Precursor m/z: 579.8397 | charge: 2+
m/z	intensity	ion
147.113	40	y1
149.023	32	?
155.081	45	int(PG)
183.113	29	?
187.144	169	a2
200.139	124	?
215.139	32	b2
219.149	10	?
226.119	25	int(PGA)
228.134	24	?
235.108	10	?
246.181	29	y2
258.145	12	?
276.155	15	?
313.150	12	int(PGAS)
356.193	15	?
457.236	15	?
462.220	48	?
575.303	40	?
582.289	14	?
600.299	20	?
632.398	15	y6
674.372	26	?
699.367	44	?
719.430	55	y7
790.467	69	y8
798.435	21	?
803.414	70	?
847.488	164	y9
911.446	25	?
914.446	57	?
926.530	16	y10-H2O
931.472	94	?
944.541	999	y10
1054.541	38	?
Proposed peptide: TLPGASSSLVVK (secure)
Chemical formula: C51H91N13O17; Error: -0.6 ppm; Explained intensity: 68%; Bonds covered: 7 of 11; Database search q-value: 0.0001; From protein: CUGBP Elav-like family member 3 (Celf3, Q8CIN6); Precursor neutral mass: 1157.665 Da; Residues whose order the peaks leave open: T1-L2, S7-V10

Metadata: Sampled organism(s): Mus musculus. Sample details: material: RNA pull-down eluate from differentiated neuronal cell lysate; extract: desthiobiotinylated RNA affinity purification. Digestion enzyme: trypsin. What were the spectra measured on? Q Exactive HF. Charge deconvolution was applied to those fragments whose charge was readable.